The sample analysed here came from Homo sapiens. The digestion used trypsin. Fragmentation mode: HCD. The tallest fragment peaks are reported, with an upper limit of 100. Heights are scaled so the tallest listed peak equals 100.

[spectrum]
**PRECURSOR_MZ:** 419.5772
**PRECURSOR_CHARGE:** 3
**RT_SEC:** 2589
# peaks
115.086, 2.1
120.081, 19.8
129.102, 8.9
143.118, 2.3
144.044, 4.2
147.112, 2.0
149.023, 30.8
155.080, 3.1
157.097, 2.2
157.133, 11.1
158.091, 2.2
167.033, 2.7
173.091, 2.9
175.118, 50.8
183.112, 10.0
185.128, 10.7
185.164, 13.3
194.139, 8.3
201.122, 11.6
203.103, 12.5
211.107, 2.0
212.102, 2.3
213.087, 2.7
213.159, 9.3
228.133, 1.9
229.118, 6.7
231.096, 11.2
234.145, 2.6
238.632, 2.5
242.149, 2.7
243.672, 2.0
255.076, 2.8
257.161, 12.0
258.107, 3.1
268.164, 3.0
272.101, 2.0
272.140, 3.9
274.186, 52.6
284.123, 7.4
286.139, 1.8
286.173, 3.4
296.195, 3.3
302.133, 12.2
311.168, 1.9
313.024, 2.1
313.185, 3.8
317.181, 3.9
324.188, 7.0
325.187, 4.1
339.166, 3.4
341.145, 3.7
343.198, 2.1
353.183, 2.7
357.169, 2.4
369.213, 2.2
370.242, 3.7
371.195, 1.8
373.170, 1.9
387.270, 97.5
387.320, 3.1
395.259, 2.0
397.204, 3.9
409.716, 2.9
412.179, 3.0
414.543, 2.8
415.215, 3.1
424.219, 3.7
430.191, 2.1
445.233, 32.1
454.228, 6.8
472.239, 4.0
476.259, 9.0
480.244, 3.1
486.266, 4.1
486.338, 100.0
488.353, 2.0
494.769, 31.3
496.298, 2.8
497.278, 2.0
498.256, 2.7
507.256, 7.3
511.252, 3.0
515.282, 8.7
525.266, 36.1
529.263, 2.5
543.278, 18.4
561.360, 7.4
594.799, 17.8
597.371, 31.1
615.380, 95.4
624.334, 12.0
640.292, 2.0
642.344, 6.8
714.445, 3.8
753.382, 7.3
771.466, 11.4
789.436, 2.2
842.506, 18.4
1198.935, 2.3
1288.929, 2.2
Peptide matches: {"LATEAGVEVIVR": "confident, 99%"}
Mods: none; Formula: C55H97N15O18; Error: -3.0 ppm; Intensity explained: 71%; From protein: Cryptochrome-1 (CRY1, Q16526); Residues: 116-127; Measured neutral mass: 1255.710 Da; Stretches of unproven order: L1-A2
Assigned peaks:
mz,ion
129.102,internal GV-CO
155.080,internal AT-H2O
157.097,internal GV
157.133,a2+
158.091,y1-NH3+
173.091,internal AT
175.118,y1+
185.128,b2+
185.164,internal VI-CO
194.139,y3++
201.122,internal VE-CO
203.103,internal TE-CO
211.107,internal VE-H2O
213.087,internal TE-H2O
213.159,internal VI
228.133,internal AGV
229.118,internal VE
231.096,internal TE
243.672,y4++
257.161,y2-NH3+
258.107,internal EAG
268.164,b3-H2O+
274.186,y2+
284.123,internal ATE-H2O
286.139,internal GVE
286.173,b3+
302.133,internal ATE
370.242,y3-NH3+
373.170,internal ATEA
387.270,y3+
397.204,b4-H2O+
415.215,b4+
486.338,y4+
515.282,a6+
525.266,b6-H2O+
543.278,b6+
597.371,y5-H2O+
615.380,y5+
624.334,b7-H2O+
642.344,b7+
714.445,y6+
753.382,b8-H2O+
771.466,y7+
842.506,y8+